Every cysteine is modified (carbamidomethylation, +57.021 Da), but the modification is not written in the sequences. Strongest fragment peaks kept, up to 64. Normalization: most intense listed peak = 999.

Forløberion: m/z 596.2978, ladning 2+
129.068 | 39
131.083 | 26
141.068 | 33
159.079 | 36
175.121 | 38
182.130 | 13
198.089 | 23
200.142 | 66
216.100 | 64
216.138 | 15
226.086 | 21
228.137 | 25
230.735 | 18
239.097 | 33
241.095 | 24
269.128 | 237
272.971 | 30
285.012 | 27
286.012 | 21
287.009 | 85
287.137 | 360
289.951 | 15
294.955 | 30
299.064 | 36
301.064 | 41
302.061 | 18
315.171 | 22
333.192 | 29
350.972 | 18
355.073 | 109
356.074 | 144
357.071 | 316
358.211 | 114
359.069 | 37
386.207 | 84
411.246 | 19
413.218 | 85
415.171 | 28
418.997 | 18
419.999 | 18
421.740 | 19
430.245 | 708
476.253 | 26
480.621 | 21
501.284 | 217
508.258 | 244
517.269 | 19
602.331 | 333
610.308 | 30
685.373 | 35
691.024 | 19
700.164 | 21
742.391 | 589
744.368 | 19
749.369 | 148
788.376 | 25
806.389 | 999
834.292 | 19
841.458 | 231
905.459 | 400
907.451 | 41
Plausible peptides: {"ASQVGM[Oxidation]TAPGTR": "99%"}
Mods: oxidation on M6
Calculated monoisotopic mass: 1190.5714 Da
Mass error: +8.1 ppm
Matched intensity: 79%
Bond coverage: 9 of 11
Interpreted peaks:
129.068 | 39 <unknown>
131.083 | 26 <a2+>
141.068 | 33 <b2-H2O+>
159.079 | 36 <b2+>
175.121 | 38 <y1+>
182.130 | 13 <unknown>
198.089 | 23 <int. SQ-H2O>
200.142 | 66 <int. QV-CO>
216.100 | 64 <int. SQ>
216.138 | 15 <unknown>
226.086 | 21 <unknown>
228.137 | 25 <int. QV>
230.735 | 18 <unknown>
239.097 | 33 <unknown>
241.095 | 24 <unknown>
269.128 | 237 <b3-H2O+>
272.971 | 30 <unknown>
285.012 | 27 <unknown>
286.012 | 21 <unknown>
287.009 | 85 <unknown>
287.137 | 360 <b3+>
289.951 | 15 <unknown>
294.955 | 30 <unknown>
299.064 | 36 <unknown>
301.064 | 41 <unknown>
302.061 | 18 <unknown>
315.171 | 22 <int. SQV>
333.192 | 29 <y3+>
350.972 | 18 <unknown>
355.073 | 109 <unknown>
356.074 | 144 <unknown>
357.071 | 316 <unknown>
358.211 | 114 <a4+>
359.069 | 37 <unknown>
386.207 | 84 <b4+>
411.246 | 19 <unknown>
413.218 | 85 <y4-NH3+>
415.171 | 28 <unknown>
418.997 | 18 <unknown>
419.999 | 18 <unknown>
421.740 | 19 <unknown>
430.245 | 708 <y4+>
476.253 | 26 <unknown>
480.621 | 21 <unknown>
501.284 | 217 <y5+>
508.258 | 244 <y10-H2O++>
517.269 | 19 <y10++>
602.331 | 333 <y6+>
610.308 | 30 <unknown>
685.373 | 35 <y7-CH4SO+>
691.024 | 19 <unknown>
700.164 | 21 <unknown>
742.391 | 589 <y8-CH4SO+>
744.368 | 19 <unknown>
749.369 | 148 <y7+>
788.376 | 25 <y8-H2O+>
806.389 | 999 <y8+>
834.292 | 19 <unknown>
841.458 | 231 <y9-CH4SO+>
905.459 | 400 <y9+>
907.451 | 41 <unknown>

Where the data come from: Sample: Homo sapiens. Fragmentation by HCD.